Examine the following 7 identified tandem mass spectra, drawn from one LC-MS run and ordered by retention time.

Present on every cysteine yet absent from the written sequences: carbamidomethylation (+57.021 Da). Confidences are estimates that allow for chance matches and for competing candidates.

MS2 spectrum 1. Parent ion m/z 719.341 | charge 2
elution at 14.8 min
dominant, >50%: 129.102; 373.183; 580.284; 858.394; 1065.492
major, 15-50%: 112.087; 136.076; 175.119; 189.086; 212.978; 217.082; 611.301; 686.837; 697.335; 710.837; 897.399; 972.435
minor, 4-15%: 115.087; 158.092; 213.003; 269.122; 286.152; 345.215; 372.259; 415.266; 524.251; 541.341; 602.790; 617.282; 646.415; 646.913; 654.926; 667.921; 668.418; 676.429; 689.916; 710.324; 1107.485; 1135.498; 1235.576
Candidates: {"SERPATTDNYQR": "confident, 99%"}
Cleavages seen: 7 of 11
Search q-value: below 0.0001
Neutral mass: 1436.667 Da
Residues whose order the peaks leave open: S1-E2, P4-A5, T6-D8
Annotated peaks: 112.087 immonium R-NH3, 136.076 immonium Y, 158.092 y1-NH3, 175.119 y1, 189.086 a2, 217.082 b2, 286.152 y2-NH3, 373.183 b3, 524.251 b5-NH3, 580.284 y4, 602.790 y10-NH3^2, 611.301 y10^2, 858.394 b8, 897.399 y7, 972.435 b9, 1065.492 y9, 1135.498 b10

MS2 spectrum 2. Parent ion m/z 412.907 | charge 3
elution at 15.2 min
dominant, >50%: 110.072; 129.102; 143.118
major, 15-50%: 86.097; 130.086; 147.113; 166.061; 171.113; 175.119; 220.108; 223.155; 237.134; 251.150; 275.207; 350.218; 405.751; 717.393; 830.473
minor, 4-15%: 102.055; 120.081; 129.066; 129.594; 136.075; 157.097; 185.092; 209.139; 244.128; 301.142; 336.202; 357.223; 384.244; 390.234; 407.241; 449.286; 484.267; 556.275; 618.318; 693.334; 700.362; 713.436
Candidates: {"AVVHIVNNDKK": "confident, 99%"}
Cleavages seen: 8 of 10
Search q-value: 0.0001
Neutral mass: 1235.699 Da
Residues whose order the peaks leave open: A1-V2
Annotated peaks: 86.097 immonium L/I, 110.072 immonium H, 129.102 y1-H2O, 129.594 y2-NH3^2, 130.086 y1-NH3, 143.118 a2, 147.113 y1, 171.113 b2, 209.139 int VH-CO, 223.155 int HI-CO, 237.134 int VH, 244.128 y4-NH3^2, 251.150 int HI, 275.207 y2, 336.202 int VVH, 350.218 int VHI, 390.234 y3, 407.241 b4, 449.286 int VVHI, 484.267 y8^2, 618.318 y5, 700.362 y6-NH3, 717.393 y6, 830.473 y7

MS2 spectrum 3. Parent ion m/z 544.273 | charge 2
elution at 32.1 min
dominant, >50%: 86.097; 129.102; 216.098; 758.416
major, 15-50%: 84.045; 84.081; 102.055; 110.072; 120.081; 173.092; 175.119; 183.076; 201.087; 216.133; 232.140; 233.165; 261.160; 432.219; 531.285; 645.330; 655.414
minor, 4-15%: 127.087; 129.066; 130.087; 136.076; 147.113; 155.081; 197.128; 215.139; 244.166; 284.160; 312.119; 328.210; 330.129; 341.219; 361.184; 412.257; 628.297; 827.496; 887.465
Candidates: {"EAEINVAEGR": "confident, 99%"}
Cleavages seen: 8 of 9
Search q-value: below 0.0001
Neutral mass: 1086.531 Da
Residues whose order the peaks leave open: E1-A2
Annotated peaks: 84.045 immonium E-H2O, 86.097 immonium L/I, 102.055 a1, 173.092 a2, 175.119 y1, 183.076 b2-H2O, 201.087 b2, 232.140 y2, 312.119 b3-H2O, 330.129 b3, 361.184 y3, 432.219 y4, 531.285 y5, 645.330 y6, 758.416 y7, 887.465 y8

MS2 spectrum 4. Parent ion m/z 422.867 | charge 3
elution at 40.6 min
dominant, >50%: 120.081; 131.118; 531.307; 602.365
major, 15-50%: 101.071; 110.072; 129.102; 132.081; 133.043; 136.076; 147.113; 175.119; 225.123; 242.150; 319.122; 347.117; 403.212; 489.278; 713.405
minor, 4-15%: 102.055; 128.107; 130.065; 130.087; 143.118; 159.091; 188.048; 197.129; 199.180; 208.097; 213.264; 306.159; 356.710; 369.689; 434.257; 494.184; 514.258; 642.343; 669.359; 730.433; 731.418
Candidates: {"CWFNQPMRK": "confident, 99%"}
Cleavages seen: 5 of 8
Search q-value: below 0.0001
Neutral mass: 1265.579 Da
Residues whose order the peaks leave open: C1-W2, N4-Q5, M7-R8
Annotated peaks: 101.071 immonium Q, 120.081 immonium F, 129.102 y1-H2O, 130.087 y1-NH3, 133.043 a1, 147.113 y1, 159.091 immonium W, 319.122 a2, 347.117 b2, 434.257 y3, 494.184 b3, 531.307 y4, 642.343 y5-NH3

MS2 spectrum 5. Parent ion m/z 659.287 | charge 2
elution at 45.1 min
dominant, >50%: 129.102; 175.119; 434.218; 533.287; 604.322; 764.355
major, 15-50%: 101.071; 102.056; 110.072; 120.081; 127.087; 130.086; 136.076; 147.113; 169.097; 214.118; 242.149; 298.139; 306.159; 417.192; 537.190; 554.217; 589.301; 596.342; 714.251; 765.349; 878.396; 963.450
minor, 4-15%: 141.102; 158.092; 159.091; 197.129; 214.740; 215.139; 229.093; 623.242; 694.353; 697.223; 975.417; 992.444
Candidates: {"(-17.03)-QDVNNCAVQMR": "confident, 99%"}
Cleavages seen: 8 of 10
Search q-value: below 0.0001
Neutral mass: 1316.559 Da
Residues whose order the peaks leave open: Q1-V3
Annotated peaks: 101.071 immonium Q, 158.092 y1-NH3, 175.119 y1, 214.118 int VN, 229.093 int NN, 298.139 a3, 306.159 y2, 417.192 y3-NH3, 434.218 y3, 533.287 y4, 537.190 b5-NH3, 554.217 b5, 604.322 y5, 697.223 b6-NH3, 714.251 b6, 764.355 y6, 878.396 y7, 975.417 y8-NH3, 992.444 y8

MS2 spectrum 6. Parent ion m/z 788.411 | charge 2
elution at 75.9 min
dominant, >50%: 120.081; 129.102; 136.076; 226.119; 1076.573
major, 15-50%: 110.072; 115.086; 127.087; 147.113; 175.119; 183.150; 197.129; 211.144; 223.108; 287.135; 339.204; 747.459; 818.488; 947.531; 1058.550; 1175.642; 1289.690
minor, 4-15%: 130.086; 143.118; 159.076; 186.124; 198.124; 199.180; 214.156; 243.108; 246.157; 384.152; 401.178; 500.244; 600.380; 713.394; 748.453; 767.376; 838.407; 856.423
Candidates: {"TGQNVEEAFQLLAR": "confident, 99%"}
Cleavages seen: 9 of 13
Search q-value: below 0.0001
Neutral mass: 1574.807 Da
Residues whose order the peaks leave open: T1-G2, A8-F9, Q10-L12
Annotated peaks: 120.081 immonium F, 159.076 b2, 175.119 y1, 243.108 int QN, 246.157 y2, 287.135 b3, 384.152 b4-NH3, 401.178 b4, 500.244 b5, 600.380 y5, 818.488 y7, 947.531 y8, 1076.573 y9, 1175.642 y10, 1289.690 y11

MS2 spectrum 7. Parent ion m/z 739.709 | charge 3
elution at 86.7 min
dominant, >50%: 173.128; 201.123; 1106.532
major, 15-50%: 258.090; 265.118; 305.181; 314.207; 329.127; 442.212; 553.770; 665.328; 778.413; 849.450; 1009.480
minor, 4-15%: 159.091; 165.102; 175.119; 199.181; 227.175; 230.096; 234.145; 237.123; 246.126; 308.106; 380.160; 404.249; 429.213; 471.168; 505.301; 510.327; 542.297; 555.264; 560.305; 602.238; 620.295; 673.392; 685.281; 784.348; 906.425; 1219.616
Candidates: {"SLLLTYFCLPCAICTVASK": "confident, 99%"}
Cleavages seen: 12 of 18
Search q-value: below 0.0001
Neutral mass: 2216.105 Da
Residues whose order the peaks leave open: S1-L2, L4-C8, S18-K19
Annotated peaks: 173.128 a2, 199.181 int LL-CO, 201.123 b2, 227.175 int LL, 230.096 int PC-CO, 234.145 y2, 237.123 int TY-CO, 258.090 int PC, 265.118 int TY, 305.181 y3, 308.106 int FC, 314.207 b3, 329.127 int PCA, 404.249 y4, 442.212 int LPCA, 471.168 int YFC, 505.301 y5, 510.327 b5-H2O, 553.770 y10^2, 602.238 int PCAIC, 665.328 y6, 673.392 b6-H2O, 778.413 y7, 849.450 y8, 1009.480 y9, 1106.532 y10, 1219.616 y11

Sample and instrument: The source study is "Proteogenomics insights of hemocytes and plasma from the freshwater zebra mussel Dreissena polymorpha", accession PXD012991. Sample: Dreissena polymorpha. Peptides were generated by digestion with trypsin. MS instrument: Q Exactive.